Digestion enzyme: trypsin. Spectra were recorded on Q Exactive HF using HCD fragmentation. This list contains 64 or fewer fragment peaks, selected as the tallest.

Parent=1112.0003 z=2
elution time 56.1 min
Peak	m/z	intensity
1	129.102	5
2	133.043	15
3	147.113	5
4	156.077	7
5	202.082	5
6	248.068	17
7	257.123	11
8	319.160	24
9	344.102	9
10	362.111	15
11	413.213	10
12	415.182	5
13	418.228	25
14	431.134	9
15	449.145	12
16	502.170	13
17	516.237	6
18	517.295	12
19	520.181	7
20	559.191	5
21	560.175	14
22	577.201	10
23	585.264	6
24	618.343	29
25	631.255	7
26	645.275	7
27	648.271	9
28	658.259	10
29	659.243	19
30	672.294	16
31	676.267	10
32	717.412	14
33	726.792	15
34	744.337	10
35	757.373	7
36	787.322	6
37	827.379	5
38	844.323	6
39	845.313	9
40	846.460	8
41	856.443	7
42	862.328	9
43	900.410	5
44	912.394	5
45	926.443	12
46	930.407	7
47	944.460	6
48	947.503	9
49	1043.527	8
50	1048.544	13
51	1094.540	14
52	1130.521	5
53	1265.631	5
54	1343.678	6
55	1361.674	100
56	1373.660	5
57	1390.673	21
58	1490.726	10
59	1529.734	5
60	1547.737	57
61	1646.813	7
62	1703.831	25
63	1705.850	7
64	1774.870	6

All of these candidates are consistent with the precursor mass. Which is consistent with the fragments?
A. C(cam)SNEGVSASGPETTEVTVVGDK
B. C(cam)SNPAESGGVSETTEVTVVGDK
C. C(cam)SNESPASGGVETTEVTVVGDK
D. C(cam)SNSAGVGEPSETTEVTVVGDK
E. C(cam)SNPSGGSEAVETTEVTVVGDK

Which one? D, C(cam)SNSAGVGEPSETTEVTVVGDK.

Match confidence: confident
Marked peaks:
* 129.102 = y1-H2O
* 133.043 = a1
* 147.113 = y1
* 202.082 = internal SN
* 248.068 = b2
* 319.160 = y3
* 344.102 = b3-H2O
* 362.111 = b3
* 415.182 = internal PSET
* 418.228 = y4
* 431.134 = b4-H2O
* 449.145 = b4
* 502.170 = b5-H2O
* 517.295 = y5
* 520.181 = b5
* 559.191 = b6-H2O
* 560.175 = b6-NH3
* 577.201 = b6
* 618.343 = y6
* 645.275 = internal PSETTE
* 648.271 = a7
* 658.259 = b7-H2O
* 659.243 = b7-NH3
* 676.267 = b7
* 717.412 = y7
* 844.323 = b9-H2O
* 845.313 = b9-NH3
* 846.460 = y8
* 862.328 = b9
* 947.503 = y9
* 1048.544 = y10
* 1343.678 = y13-H2O
* 1361.674 = y13
* 1490.726 = y14
* 1529.734 = y15-H2O
* 1547.737 = y15
* 1646.813 = y16
* 1703.831 = y17
* 1774.870 = y18